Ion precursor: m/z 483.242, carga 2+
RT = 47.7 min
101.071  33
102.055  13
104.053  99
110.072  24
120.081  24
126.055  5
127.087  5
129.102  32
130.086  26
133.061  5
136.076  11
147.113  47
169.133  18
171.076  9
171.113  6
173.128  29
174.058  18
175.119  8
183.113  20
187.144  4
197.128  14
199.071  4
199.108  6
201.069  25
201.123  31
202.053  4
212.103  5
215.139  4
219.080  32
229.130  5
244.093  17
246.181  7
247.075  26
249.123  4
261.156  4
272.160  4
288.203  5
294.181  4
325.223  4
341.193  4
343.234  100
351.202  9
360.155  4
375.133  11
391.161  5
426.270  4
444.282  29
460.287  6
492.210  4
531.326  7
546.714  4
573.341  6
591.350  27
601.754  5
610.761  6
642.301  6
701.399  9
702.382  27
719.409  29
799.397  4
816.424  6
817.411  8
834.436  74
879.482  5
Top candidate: MDQFTPVK
Reliability: 0.99
Competing matches: none in contention
PTMs: none
Calculated monoisotopic mass: 964.4688 Da
Share of listed intensity explained: 71%
Organism: Homo sapiens
Observed mass: 964.469 Da
Peak assignments:
147.11 → y1+
246.18 → y2+
343.23 → y3+
444.28 → y4+
591.35 → y5+
719.41 → y6+
834.44 → y7+
247.08 → b2+
375.13 → b3+
129.10 → y1-H2O+
130.09 → y1-NH3+
325.22 → y3-H2O+
426.27 → y4-H2O+
573.34 → y5-H2O+
701.40 → y6-H2O+
702.38 → y6-NH3+
351.20 → y6-H2O++
816.42 → y7-H2O+
817.41 → y7-NH3+
219.08 → a2+
169.13 → int. PV-CO
171.11 → int. TP-CO
197.13 → int. PV
199.11 → int. TP
244.09 → int. DQ
249.12 → int. FT
391.16 → int. DQF
492.21 → int. DQFT
101.07 → imm Q
104.05 → imm M
120.08 → imm F

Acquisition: Sample from Homo sapiens. Sample details: material: saliva; clinical group: healthy; fraction: 7. Fragmentation mode: HCD.